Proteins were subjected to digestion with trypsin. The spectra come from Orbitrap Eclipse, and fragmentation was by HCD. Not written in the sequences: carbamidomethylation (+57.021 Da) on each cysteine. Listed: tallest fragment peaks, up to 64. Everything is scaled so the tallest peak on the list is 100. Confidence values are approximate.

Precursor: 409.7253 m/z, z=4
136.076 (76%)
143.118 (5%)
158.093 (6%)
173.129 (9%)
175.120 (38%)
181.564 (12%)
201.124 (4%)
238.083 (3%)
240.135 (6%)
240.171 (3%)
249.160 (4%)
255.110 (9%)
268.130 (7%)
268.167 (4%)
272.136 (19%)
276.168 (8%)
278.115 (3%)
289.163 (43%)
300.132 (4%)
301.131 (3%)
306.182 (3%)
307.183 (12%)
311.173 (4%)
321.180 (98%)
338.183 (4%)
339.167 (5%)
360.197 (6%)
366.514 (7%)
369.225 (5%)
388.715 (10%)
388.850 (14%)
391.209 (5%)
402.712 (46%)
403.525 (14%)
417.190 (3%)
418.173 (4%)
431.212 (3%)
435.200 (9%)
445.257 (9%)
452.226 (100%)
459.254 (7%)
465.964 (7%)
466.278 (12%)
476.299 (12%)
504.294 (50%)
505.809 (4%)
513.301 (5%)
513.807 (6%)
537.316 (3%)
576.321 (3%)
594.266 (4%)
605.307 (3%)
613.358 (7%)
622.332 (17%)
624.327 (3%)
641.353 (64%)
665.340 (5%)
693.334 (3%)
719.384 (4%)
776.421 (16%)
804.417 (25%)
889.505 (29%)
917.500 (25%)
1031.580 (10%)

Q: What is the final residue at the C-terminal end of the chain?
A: Arginine, written R.

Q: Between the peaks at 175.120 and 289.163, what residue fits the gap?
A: The match is asparagine (N): gap 114.043, residue mass 114.043.

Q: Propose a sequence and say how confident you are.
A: RAYLHYIPK(ac)YNR
Estimated probability: 99%

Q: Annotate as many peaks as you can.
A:
- 452.226: y3
- 321.180: b5²⁺
- 136.076: imm(Y)
- 641.353: b5
- 504.294: b4
- 402.712: b6²⁺
- 289.163: y2
- 175.120: y1
- 889.505: a7
- 804.417: b6
- 917.500: b7
- 272.136: y2-NH3
- 622.332: y4
- 776.421: a6
- 476.299: a4
- 435.200: y3-NH3
- 459.254: b7²⁺
- 613.358: a5
- 360.197: y5²⁺
- 158.093: y1-NH3
- 391.209: b3
- 143.118: imm(K(ac))
- 268.167: PK(ac) internal
- 719.384: y5
- 624.327: b5-NH3
- 278.115: YN internal
- 301.131: HY internal
- 240.171: PK(ac)-CO internal
- 605.307: y4-NH3

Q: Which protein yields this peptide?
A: Small ribosomal subunit protein uS17A (RPS11A, P0CX47), residues 88 to 99.

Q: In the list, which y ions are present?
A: y1, y2, y3, y4 and y5.

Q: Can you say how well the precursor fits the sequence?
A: From the calculated m/z, 409.7243, an error of +2.4 ppm follows.